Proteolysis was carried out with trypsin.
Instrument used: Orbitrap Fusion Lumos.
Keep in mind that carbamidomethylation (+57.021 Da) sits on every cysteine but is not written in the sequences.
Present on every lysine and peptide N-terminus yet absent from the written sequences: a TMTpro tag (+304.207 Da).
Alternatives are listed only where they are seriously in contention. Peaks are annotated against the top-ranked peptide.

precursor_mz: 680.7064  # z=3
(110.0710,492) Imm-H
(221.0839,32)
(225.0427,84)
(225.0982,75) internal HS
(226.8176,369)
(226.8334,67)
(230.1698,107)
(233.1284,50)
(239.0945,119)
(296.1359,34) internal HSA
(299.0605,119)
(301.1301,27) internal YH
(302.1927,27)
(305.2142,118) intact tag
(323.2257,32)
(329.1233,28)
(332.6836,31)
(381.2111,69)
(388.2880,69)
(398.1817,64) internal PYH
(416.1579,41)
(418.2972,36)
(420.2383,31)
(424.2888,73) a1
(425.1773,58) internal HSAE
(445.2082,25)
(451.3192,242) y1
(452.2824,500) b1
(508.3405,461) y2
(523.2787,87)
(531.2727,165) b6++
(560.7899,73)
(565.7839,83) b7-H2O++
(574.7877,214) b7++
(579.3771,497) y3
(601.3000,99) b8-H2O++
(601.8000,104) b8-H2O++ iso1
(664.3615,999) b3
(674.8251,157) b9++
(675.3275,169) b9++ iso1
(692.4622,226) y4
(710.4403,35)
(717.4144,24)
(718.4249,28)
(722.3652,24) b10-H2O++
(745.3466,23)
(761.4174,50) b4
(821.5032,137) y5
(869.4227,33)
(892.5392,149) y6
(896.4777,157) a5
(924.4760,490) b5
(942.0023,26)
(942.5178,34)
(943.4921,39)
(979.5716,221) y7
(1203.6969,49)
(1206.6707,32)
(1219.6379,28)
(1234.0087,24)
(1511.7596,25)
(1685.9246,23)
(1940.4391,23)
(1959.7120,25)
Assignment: FPDPYHSAELAGK 99%
Calculated mass: 2039.0973 Da | Error: +0.0 ppm | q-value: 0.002 | Residues whose order the peaks leave open: P2-D3